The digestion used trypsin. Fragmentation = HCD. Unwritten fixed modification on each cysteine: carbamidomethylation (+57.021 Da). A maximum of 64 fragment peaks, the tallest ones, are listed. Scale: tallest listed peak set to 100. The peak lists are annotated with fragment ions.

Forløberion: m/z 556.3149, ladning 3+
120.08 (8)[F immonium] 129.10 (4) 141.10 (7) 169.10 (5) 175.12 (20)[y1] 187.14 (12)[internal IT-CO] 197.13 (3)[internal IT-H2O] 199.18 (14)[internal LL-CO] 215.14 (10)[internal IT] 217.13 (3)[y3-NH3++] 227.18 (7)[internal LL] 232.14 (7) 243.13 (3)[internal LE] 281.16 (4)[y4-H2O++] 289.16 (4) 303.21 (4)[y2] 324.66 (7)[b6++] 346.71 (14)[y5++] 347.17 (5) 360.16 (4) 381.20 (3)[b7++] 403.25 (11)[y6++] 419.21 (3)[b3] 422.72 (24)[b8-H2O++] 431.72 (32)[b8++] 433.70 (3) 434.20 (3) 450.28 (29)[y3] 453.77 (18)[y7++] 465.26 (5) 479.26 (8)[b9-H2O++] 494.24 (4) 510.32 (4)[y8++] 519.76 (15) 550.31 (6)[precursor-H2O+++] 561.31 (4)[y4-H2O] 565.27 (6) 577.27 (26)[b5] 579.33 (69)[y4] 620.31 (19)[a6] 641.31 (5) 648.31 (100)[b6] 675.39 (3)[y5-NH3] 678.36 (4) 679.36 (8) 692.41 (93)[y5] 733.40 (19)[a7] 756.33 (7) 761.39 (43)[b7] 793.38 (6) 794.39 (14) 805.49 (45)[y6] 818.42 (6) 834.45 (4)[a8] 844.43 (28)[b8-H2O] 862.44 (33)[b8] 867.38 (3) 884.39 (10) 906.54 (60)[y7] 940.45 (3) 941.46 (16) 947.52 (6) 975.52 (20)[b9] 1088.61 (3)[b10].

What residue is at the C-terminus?
It is arginine (R).

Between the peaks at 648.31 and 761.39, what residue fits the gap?
The interval measures 113.08 and matches leucine or isoleucine (L/I), residue mass 113.08.

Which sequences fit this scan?
RDFTGAITLLEFKR
How sure: confident, 99%

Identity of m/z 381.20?
The ion observed at m/z 381.20 is b7++. It represents the first 7 residues (RDFTGAI), charge 2+.

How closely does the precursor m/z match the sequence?
Taking 556.3140 as the calculated m/z, the error equals +1.6 ppm.

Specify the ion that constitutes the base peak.
m/z 648.31 corresponds to b6, i.e. the first 6 residues (RDFTGA), charge 1+.